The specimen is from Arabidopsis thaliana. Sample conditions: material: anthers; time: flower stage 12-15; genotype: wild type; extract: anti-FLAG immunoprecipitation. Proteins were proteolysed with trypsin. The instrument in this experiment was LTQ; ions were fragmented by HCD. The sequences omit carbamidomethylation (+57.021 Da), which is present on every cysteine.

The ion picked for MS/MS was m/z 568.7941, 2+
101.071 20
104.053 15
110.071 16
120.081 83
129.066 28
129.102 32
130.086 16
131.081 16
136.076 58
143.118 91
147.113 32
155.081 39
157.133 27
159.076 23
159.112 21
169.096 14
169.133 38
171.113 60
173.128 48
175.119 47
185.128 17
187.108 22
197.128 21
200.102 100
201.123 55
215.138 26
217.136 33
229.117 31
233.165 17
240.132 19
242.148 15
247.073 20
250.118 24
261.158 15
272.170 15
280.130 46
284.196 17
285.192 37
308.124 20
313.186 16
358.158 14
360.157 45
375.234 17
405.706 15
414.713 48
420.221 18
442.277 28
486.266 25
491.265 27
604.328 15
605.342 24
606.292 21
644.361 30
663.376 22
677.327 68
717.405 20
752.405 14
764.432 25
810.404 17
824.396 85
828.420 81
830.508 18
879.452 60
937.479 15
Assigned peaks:
147.113 y1
491.265 y4
606.292 y5
677.327 y6
824.396 y7
937.479 y8
129.066 b2
200.102 b3
313.186 b4
129.102 y1-H2O
130.086 y1-NH3
101.071 a2
285.192 a4
242.148 internal-GAL
120.081 imm(F)
Assignment: AGALFADACLK - firm
Precursor error: +3.6 ppm
Matched intensity: 29%
Backbone bonds with an ion: 7 of 10
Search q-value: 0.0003
Cleavage: one end was not made by the enzyme
Order not shown by the fragments: A1-G2, A8-L10